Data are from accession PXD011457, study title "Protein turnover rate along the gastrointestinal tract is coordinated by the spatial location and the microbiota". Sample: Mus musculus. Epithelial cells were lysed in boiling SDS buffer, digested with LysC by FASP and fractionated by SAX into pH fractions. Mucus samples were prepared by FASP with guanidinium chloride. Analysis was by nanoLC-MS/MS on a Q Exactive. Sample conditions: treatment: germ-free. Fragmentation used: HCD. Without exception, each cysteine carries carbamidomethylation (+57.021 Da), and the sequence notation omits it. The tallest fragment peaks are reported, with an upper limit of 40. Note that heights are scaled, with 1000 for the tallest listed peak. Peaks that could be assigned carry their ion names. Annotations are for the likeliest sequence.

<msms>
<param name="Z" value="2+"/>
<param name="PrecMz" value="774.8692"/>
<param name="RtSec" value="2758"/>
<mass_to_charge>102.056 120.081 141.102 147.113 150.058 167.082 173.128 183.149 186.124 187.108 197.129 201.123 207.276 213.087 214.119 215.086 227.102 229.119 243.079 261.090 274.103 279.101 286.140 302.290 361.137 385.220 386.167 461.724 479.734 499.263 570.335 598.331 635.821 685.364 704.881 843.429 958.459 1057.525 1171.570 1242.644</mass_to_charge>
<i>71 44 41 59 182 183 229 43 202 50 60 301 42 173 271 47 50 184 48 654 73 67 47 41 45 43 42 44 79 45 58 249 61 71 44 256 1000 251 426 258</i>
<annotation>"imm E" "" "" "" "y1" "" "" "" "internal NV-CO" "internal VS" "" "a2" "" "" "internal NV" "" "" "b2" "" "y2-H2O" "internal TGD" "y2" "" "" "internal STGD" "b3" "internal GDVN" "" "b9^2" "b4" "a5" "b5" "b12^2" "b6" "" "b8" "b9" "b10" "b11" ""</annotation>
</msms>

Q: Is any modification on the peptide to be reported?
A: The answer is no.

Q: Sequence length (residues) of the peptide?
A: The peptide is 14 residues long.

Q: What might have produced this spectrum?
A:
- DLRNVSTGDVNVEM [99%]

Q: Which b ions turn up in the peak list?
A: b2, b3, b4, b5, b6, b8, b9, b10, b11 and b12.